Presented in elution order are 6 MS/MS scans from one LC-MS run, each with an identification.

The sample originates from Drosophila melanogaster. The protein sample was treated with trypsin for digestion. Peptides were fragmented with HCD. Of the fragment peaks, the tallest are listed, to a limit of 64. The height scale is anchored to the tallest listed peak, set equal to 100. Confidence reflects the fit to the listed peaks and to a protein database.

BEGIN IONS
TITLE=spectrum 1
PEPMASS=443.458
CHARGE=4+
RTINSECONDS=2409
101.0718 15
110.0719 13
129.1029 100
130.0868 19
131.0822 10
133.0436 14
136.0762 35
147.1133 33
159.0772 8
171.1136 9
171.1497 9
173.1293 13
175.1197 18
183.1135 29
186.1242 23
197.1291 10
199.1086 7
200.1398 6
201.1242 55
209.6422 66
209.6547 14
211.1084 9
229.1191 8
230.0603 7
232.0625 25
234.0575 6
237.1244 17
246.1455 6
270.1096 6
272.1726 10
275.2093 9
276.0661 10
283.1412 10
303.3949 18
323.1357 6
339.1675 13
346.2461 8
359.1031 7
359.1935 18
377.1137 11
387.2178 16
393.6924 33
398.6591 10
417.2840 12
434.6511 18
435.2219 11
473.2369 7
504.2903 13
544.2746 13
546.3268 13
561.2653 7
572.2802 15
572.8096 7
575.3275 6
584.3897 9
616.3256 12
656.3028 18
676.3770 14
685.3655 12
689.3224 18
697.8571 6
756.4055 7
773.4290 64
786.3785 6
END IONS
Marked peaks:
m/z 175.1197: y1 +R
m/z 504.2903: y4 +SNK
m/z 575.3275: y5 +A
m/z 676.3770: y6 +T
m/z 773.4290: y7 +P
m/z 387.2178: y7^2+
m/z 572.8096: y11^2+
m/z 616.3256: y12^2+ +S
m/z 697.8571: y13^2+ +Y
m/z 276.0661: b2 +C[Carbamidomethyl]D
m/z 377.1137: b3 +T
m/z 756.4055: y7-17
m/z 359.1031: b3-18
m/z 133.0436: a1
m/z 136.0762: Imm-Y
Hits:
1. C[Carbamidomethyl]DTYSADGKPTASNKR: near certain
Formula: C71H115N23O28S
Theoretical neutral mass: 1769.8003 Da
Backbone bonds with an ion: 9 of 15
Neutral mass: 1769.803 Da

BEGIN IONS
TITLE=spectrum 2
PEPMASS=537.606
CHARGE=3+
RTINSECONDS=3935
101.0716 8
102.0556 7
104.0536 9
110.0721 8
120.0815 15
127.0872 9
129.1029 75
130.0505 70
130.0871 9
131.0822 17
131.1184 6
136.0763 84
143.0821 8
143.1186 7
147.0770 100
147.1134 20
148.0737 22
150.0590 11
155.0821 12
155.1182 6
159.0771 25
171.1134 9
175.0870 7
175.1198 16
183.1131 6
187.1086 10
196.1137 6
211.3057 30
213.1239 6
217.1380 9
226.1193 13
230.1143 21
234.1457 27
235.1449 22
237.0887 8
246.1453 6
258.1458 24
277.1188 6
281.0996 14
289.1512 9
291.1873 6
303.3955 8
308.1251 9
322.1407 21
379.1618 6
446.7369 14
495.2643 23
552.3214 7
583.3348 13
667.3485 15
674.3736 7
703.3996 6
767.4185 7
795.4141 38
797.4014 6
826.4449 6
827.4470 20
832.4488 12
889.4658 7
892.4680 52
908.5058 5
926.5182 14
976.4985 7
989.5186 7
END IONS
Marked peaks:
m/z 175.1198: y1 +R
m/z 583.3348: y5
m/z 795.4141: y7 +PD
m/z 892.4680: y8 +P
m/z 446.7369: y8^2+
m/z 989.5186: y9 +P
m/z 495.2643: y9^2+
m/z 159.0771: b2 +SA
m/z 322.1407: b3 +Y
m/z 131.0822: a2
m/z 110.0721: Imm-H
m/z 136.0763: Imm-Y
Hits:
1. SAYVGSGPPPDTGLHR: very likely
Formula: C70H107N21O23
Theoretical neutral mass: 1609.7849 Da
Backbone bonds with an ion: 7 of 15
Neutral mass: 1609.796 Da

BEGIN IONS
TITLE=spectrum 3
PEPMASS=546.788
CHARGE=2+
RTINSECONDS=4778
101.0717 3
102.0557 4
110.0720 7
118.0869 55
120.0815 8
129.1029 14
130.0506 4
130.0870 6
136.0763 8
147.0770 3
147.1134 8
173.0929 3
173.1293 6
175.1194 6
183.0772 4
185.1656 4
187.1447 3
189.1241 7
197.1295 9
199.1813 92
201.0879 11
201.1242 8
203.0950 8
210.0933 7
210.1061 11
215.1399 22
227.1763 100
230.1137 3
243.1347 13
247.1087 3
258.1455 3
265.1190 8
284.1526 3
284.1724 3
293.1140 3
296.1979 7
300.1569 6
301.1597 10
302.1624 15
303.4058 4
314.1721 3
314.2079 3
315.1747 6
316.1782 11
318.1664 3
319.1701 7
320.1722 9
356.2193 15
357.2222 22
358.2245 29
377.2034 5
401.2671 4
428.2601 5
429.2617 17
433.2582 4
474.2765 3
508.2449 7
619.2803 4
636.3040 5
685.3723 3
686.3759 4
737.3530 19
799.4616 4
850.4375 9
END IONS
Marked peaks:
m/z 147.1134: y1 +K
m/z 377.2034: y3 +TE
m/z 508.2449: y4 +M
m/z 636.3040: y5 +Q
m/z 737.3530: y6 +T
m/z 850.4375: y7 +L
m/z 243.1347: b2 +EL
m/z 356.2193: b3 +L
m/z 129.1029: y1-18
m/z 130.0870: y1-17
m/z 258.1455: y2-18
m/z 619.2803: y5-17
m/z 102.0557: a1
m/z 215.1399: a2
m/z 101.0717: Imm-Q
Hits:
1. ELLTQMTEK: near certain
Formula: C46H81N11O17S
Theoretical neutral mass: 1091.5533 Da
Backbone bonds with an ion: 6 of 8
Neutral mass: 1091.561 Da

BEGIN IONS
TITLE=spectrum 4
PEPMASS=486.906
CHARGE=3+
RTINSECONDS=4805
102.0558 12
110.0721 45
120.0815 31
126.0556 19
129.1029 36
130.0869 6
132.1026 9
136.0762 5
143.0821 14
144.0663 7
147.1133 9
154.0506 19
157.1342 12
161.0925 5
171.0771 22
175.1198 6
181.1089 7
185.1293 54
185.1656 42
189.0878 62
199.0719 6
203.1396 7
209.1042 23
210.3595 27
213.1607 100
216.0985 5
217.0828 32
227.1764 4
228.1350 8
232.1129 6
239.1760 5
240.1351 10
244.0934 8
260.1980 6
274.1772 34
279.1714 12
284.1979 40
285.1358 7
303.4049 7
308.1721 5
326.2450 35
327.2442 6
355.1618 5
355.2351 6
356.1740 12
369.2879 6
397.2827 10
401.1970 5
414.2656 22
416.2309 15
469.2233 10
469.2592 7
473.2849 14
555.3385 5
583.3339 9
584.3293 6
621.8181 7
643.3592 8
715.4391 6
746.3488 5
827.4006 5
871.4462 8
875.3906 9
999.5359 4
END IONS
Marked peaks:
m/z 132.1026: y1 +L
m/z 279.1714: y2 +F
m/z 416.2309: y3 +H
m/z 643.3592: y6 +GVA
m/z 871.4462: y8 +NN
m/z 999.5359: y9 +K
m/z 621.8181: y11^2+ +NE
m/z 217.0828: b2 +SE
m/z 469.2592: y4-18
m/z 199.0719: b2-18
m/z 189.0878: a2
m/z 228.1350: internal-GVA
m/z 308.1721: internal-VAH
m/z 356.1740: internal-AHF
m/z 102.0558: Imm-E
m/z 110.0721: Imm-H
m/z 120.0815: Imm-F
Hits:
1. SENEKNNGVAHFL: very likely
Formula: C62H95N19O22
Theoretical neutral mass: 1457.6899 Da
Backbone bonds with an ion: 7 of 12
Neutral mass: 1457.696 Da

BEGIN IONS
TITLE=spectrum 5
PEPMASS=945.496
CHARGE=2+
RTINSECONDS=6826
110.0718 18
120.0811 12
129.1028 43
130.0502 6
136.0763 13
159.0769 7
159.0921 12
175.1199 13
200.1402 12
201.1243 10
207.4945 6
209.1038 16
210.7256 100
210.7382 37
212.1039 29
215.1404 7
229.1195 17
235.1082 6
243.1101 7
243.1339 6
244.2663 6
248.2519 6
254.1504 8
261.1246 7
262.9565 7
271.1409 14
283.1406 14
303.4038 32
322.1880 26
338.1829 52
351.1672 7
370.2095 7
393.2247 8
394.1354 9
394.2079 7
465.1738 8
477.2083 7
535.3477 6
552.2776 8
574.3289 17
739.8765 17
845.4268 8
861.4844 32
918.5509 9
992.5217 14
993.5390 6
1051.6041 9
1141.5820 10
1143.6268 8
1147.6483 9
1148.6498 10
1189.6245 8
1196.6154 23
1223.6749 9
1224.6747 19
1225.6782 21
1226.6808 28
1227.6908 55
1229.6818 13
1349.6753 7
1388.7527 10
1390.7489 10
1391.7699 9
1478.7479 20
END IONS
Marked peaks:
m/z 175.1199: y1 +R
m/z 338.1829: y2 +Y
m/z 552.2776: y4 +VD
m/z 861.4844: y7 +PLV
m/z 992.5217: y8 +M
m/z 1196.6154: y10 +GF
m/z 1478.7479: y13 +PGQ
m/z 739.8765: y13^2+
m/z 845.4268: y15^2+ +PN
m/z 200.1402: b2 +AK
m/z 393.2247: b4-18
m/z 394.2079: b4-17
m/z 243.1101: internal-GQG
m/z 283.1406: internal-PGQ
m/z 120.0811: Imm-F
m/z 136.0763: Imm-Y
Hits:
1. AKPNPGQGFMPLVVDYR with an M+1 precursor: near certain
Formula: C86H133N23O23S
Theoretical neutral mass: 1887.9665 Da
Backbone bonds with an ion: 8 of 16
Neutral mass: 1888.977 Da (M+1 peak)

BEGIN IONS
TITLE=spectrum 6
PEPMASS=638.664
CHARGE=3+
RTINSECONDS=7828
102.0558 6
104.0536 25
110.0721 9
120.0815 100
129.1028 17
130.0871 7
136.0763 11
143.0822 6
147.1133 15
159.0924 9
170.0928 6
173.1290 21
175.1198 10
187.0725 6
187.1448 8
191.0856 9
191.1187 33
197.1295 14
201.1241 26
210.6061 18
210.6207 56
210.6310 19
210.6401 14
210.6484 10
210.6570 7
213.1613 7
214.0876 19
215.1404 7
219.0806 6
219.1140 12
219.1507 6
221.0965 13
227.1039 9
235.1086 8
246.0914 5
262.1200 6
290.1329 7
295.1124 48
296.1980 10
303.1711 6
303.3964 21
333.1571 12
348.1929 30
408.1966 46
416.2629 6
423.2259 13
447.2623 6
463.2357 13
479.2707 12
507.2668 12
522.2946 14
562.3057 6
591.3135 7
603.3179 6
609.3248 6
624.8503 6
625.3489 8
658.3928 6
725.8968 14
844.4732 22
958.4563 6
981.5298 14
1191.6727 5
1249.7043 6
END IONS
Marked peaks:
m/z 175.1198: y1 +R
m/z 416.2629: y3 +LQ
m/z 658.3928: y5 +EL
m/z 844.4732: y6 +W
m/z 981.5298: y7 +H
m/z 1191.6727: y9 +PL
m/z 624.8503: y10^2+ +G
m/z 725.8968: y12^2+ +TT
m/z 219.1140: b2 +AF
m/z 333.1571: b3 +N
m/z 191.1187: a2
m/z 102.0558: Imm-E
m/z 104.0536: Imm-M
m/z 110.0721: Imm-H
m/z 120.0815: Imm-F
m/z 159.0924: Imm-W
m/z 625.3489: y10^2+ isotope
Hits:
1. AFNMTTGPLHWELLQR: near certain
Formula: C87H132N24O23S
Theoretical neutral mass: 1912.9618 Da
Backbone bonds with an ion: 10 of 15
Neutral mass: 1912.970 Da